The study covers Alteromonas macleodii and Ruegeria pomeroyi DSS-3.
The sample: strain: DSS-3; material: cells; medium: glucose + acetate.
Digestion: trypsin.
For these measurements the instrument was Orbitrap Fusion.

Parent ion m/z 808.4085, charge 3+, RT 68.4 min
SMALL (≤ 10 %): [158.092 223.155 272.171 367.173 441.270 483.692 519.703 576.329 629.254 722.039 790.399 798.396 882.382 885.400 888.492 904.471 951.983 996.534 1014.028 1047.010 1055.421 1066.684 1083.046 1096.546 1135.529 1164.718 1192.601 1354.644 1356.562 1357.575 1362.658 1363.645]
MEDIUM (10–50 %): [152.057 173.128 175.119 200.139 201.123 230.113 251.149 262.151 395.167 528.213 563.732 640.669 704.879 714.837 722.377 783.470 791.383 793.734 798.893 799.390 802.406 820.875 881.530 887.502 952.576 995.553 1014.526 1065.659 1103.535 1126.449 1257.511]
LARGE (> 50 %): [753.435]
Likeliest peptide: TVSSEPREEGAERPDELPLVGR
ID confidence: good, 90%
Chemical formula: C101H167N31O38
Mass error: -2.1 ppm
Share of listed intensity explained: 24%
From protein: DNA-binding transcriptional regulator NtrC (ntrC, Q5LRN8)
Measured neutral mass: 2422.204 Da
Order not shown by the fragments: T1-V2, S3-E9, G10-E12, P14-D15, L17-L19
Interpreted peaks:
y(1) 175.119
a(2) 173.128
b(15)++ 820.875
y(7) 783.470
precursor-H2O+++ 802.406
b(2) 201.123
y(13)++ 704.879
y(9) 995.553
b(13)++ 714.837
y(20)-NH3++ 1103.535
y(1)-NH3 158.092
b(19)++ 1047.010
b(20)++ 1096.546
y(10)++ 576.329
b(16)++ 885.400
y(17)-NH3++ 951.983